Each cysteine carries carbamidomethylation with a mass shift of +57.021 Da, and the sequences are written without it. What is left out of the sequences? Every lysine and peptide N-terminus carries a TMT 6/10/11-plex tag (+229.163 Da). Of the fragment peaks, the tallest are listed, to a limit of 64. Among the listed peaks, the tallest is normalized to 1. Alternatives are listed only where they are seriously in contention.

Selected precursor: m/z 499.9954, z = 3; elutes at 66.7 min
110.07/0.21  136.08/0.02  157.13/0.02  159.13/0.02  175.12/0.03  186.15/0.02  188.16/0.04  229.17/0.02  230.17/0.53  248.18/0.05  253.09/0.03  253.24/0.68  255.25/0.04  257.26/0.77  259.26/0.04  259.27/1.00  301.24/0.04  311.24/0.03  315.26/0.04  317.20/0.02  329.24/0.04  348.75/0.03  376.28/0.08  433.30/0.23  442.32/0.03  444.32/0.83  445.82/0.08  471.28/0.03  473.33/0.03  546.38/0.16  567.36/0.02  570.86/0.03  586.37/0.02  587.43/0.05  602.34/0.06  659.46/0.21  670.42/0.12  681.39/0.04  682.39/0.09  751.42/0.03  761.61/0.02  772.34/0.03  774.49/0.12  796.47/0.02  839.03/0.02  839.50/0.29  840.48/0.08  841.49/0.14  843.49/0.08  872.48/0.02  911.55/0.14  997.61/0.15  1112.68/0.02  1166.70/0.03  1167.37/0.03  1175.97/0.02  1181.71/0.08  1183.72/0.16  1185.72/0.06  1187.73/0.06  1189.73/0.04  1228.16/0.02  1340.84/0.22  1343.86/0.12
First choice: KHDLLGK - very strong, 99%
Molecular formula: C60[13C]12H123N14[15N]3O16
Calculated mass: 1496.9647 Da
Backbone bonds with an ion: 6 of 6
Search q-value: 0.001
Identified fragments:
110.07/0.21[imm(H)]  136.08/0.02[?]  157.13/0.02[?]  159.13/0.02[?]  175.12/0.03[?]  186.15/0.02[?]  188.16/0.04[?]  229.17/0.02[?]  230.17/0.53[whole tag]  248.18/0.05[?]  253.09/0.03[?]  253.24/0.68[?]  255.25/0.04[?]  257.26/0.77[?]  259.26/0.04[?]  259.27/1.00[?]  301.24/0.04[?]  311.24/0.03[?]  315.26/0.04[?]  317.20/0.02[?]  329.24/0.04[?]  348.75/0.03[?]  376.28/0.08[y1]  433.30/0.23[y2]  442.32/0.03[?]  444.32/0.83[?]  445.82/0.08[?]  471.28/0.03[?]  473.33/0.03[?]  546.38/0.16[y3]  567.36/0.02[?]  570.86/0.03[?]  586.37/0.02[?]  587.43/0.05[b1]  602.34/0.06[?]  659.46/0.21[y4]  670.42/0.12[?]  681.39/0.04[?]  682.39/0.09[?]  751.42/0.03[?]  761.61/0.02[?]  772.34/0.03[?]  774.49/0.12[y5]  796.47/0.02[?]  839.03/0.02[?]  839.50/0.29[?]  840.48/0.08[?]  841.49/0.14[?]  843.49/0.08[?]  872.48/0.02[?]  911.55/0.14[y6]  997.61/0.15[?]  1112.68/0.02[?]  1166.70/0.03[?]  1167.37/0.03[?]  1175.97/0.02[?]  1181.71/0.08[?]  1183.72/0.16[?]  1185.72/0.06[?]  1187.73/0.06[?]  1189.73/0.04[?]  1228.16/0.02[?]  1340.84/0.22[?]  1343.86/0.12[?]

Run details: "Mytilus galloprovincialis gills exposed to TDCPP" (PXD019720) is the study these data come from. Taxonomy: Mytilus galloprovincialis. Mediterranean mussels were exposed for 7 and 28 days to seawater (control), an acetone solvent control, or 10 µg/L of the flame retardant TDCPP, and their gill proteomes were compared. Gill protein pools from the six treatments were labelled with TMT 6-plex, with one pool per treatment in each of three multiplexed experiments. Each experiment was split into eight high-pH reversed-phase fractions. Sample conditions: run type: fraction series; material: gills; mixed conditions: control, solvent control (acetone) and TDCPP 10 µg/L at 7 and 28 days; extract: high pH reversed-phase peptide fraction; fraction: fraction 7. Digestion enzyme: trypsin. The mass spectrometer was LTQ Orbitrap Elite.